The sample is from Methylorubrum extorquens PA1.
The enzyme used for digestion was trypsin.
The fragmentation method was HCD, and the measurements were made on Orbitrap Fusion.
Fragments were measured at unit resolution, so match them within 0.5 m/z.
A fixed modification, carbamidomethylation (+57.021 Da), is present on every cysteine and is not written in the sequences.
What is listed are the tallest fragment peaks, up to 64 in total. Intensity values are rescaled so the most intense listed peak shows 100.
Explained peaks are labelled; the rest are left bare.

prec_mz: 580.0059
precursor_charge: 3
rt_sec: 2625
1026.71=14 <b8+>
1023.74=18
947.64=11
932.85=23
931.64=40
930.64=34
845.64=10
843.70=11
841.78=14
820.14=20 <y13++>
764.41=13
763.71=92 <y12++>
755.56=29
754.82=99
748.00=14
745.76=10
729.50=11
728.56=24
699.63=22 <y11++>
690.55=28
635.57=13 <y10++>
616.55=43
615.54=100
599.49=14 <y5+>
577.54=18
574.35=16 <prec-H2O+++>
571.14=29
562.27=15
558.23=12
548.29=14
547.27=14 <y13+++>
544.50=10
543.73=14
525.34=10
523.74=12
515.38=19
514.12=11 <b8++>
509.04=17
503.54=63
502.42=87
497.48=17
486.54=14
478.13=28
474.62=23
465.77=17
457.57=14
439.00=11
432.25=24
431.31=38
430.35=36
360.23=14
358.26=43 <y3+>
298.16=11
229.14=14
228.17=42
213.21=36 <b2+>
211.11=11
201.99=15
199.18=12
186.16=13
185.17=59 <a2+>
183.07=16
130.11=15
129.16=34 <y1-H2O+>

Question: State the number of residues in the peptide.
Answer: Number of residues: 14.

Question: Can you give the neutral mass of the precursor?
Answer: In daltons, 1736.996, from (m/z − 1.00728) × 3.

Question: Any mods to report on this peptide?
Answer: No, nothing to report.

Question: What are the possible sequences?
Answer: {"VIQKNWQELIKPNK": "99%"}

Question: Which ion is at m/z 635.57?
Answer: The m/z 635.57 peak is y10++, meaning the last 10 residues (NWQELIKPNK), charge 2+.

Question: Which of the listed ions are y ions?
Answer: y3, y5, y10, y11, y12 and y13.

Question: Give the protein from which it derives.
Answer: DNA-directed RNA polymerase subunit alpha (rpoA, B7L0S5), residues 2 to 15.